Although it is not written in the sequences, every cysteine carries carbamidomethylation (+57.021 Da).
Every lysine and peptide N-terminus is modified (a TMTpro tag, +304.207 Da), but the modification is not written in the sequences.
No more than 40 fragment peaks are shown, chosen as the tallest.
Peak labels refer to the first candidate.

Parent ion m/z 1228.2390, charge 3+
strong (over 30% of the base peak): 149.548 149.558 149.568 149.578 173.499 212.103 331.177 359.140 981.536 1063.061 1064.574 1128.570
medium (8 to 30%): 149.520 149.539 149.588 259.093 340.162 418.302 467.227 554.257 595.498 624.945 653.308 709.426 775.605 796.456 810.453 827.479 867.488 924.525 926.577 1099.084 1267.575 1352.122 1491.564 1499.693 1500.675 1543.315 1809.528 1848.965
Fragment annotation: int PGG = 212.103, int PGGGA = 340.162, int GGM(+15.99)P = 359.140, b1 = 418.302, int PPSGGA = 467.227, b3 = 709.426, b4 = 796.456, b5 = 867.488, b6 = 924.525, b7 = 981.536, b8-CH4SO = 1064.574, b8 = 1128.570, y16 = 1499.693
Candidates, best first:
- LYQSAGGM(+15.99)PGGM(+15.99)PGGFPGGGAPPSGGASSGPTIEEVD (60%)

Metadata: Species of origin: Mus musculus. The peptides result from digestion with trypsin. Instrument = Orbitrap Fusion; fragmentation = HCD.